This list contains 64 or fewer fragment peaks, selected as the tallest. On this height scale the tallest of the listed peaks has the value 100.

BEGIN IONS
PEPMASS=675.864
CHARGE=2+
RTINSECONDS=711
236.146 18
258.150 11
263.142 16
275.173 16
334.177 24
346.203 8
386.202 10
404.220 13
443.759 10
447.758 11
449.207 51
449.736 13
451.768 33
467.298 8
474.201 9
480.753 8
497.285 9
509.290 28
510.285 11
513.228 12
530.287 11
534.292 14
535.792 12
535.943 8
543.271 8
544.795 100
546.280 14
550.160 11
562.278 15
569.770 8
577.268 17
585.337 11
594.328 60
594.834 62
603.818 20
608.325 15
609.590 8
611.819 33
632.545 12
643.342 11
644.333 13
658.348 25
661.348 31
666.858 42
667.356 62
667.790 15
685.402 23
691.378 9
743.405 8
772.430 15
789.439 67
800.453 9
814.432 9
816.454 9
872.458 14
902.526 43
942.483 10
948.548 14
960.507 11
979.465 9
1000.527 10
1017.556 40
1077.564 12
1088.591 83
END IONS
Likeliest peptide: YVADIKKEEQK
Assignment confidence: 99%
Mods: none
Elemental formula: C60H99N15O20
Calculated monoisotopic mass: 1349.7191 Da
Intensity explained: 66%
Cleavages seen: 8 of 10
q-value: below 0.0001
Neutral mass: 1349.713 Da
Stretches of unproven order: K7-E8, Q10-K11
Peaks accounted for: 275.173 y2, 404.220 y3, 661.348 y5, 789.439 y6, 902.526 y7, 451.768 y7²⁺, 1017.556 y8, 509.290 y8²⁺, 1088.591 y9, 544.795 y9²⁺, 594.328 y10²⁺, 263.142 b2, 334.177 b3, 449.207 b4, 562.278 b5, 258.150 y2-NH3, 386.202 y3-H2O, 643.342 y5-H2O, 644.333 y5-NH3, 772.430 y6-NH3, 1000.527 y8-NH3, 535.792 y9-H2O²⁺, 585.337 y10-H2O²⁺, 800.453 b7-H2O, 534.292 a5, 666.858 precursor-H2O²⁺, 667.356 precursor-NH3²⁺, 594.834 y10²⁺ iso1

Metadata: The sample derives from Flavobacterium sp. F52. Experimental condition: strain: DSM2064 (UW101); material: whole cells; medium: minimal A medium with xyloglucan. Digest: trypsin. The mass spectrometer used for acquisition was Orbitrap Fusion.